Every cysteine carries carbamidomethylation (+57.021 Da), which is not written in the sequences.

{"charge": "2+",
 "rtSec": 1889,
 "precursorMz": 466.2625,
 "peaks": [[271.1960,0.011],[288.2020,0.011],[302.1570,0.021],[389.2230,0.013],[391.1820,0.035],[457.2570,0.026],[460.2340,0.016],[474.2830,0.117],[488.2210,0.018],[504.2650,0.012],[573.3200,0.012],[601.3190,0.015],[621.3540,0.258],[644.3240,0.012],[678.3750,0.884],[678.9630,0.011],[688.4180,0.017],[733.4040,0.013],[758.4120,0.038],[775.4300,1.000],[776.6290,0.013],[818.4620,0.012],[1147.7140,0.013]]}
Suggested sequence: GVPGFWLR
Reliability: 0.99
Not ruled out: none found
Mods: none; Formula: C46H66N12O9; Theoretical neutral mass: 930.5076 Da; Mass error: +3.1 ppm; Share of listed intensity explained: 92%; Cleavages seen: 5 of 7; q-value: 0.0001
Fragment ions: 288.2020 -> y(2); 457.2570 -> prec-H2O++; 474.2830 -> y(3); 504.2650 -> GFWL internal; 601.3190 -> PGFWL internal; 621.3540 -> y(4); 644.3240 -> b(6); 678.3750 -> y(5); 758.4120 -> y(6)-NH3; 775.4300 -> y(6)

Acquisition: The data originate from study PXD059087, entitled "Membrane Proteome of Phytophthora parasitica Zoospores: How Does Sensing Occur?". The sample was obtained from Phytophthora nicotianae. The sample: material: zoospore flagella membrane fraction; time: zoospore stage; medium: V8 liquid medium, then 2% water agar for 7 days, zoospores released in water; extract: membrane-enriched (Mem-PER), SDS-PAGE gel band in-gel tryptic digest. Enzyme: trypsin. Mass spectrometer: timsTOF Pro.